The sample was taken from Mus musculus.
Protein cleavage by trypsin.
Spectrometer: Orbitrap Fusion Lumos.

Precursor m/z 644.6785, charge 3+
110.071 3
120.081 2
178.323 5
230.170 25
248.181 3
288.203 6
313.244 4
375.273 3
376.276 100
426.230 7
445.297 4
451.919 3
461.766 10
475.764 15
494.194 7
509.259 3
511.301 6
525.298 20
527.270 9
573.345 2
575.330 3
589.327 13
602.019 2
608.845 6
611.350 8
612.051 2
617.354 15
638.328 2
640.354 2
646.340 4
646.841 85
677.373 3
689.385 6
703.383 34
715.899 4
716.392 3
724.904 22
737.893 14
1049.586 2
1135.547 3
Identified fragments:
376.276,y1
646.841,b7 2+
703.383,b8 2+
230.170,tag ion
525.298,b5 2+
475.764,b4 2+
589.327,b6 2+
527.270,y2
426.230,b3 2+
494.194,b2
509.259,y2-H2O
640.354,y3
638.328,b7-NH3 2+
1049.586,b5
Rank 1: [+229.1629]-C[+45.9877]DK[+229.1629]VVQDLC[+47.9847]K[+229.1629], 0.90
Formula: C72[13C]12H145N16[15N]3O25S3; Calculated mass: 1931.0135 Da; Precursor mass error: +0.1 ppm; Share of listed intensity explained: 69%; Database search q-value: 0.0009; Protein: Electron transfer flavoprotein subunit alpha, mitochondrial (Etfa, Q99LC5); Species: Mus musculus; Neutral mass: 1931.014 Da; Stretches of unproven order: C1-D2